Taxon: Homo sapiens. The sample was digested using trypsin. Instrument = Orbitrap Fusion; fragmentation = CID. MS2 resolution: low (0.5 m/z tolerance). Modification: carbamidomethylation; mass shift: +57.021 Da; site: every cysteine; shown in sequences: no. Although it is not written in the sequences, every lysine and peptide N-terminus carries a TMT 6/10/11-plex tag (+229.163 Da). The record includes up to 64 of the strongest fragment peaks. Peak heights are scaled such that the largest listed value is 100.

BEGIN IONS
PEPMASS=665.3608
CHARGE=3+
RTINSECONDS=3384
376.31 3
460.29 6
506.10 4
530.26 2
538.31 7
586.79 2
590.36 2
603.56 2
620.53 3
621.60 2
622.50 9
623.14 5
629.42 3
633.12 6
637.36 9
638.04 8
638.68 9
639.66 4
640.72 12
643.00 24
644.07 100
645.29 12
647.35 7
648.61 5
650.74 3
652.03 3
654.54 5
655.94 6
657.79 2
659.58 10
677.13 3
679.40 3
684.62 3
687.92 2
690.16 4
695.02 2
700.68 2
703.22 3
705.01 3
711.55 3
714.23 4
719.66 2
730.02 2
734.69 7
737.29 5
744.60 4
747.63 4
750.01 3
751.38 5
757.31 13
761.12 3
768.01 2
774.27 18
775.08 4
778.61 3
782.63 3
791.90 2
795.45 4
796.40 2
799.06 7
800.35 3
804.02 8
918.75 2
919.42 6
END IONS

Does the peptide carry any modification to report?
Yes, specifically oxidation on M7.

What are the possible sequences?
1. RCPTLAM[Oxidation]PANGGFK (prob. 95%)

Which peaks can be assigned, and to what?
659.58 is precursor-H2O+++, 637.36 is y4, 622.50 is b9++, 919.42 is y7, 751.38 is y5

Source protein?
Sushi repeat-containing protein SRPX (SRPX, P78539), residues 119 to 132.

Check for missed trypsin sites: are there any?
1, namely after R1.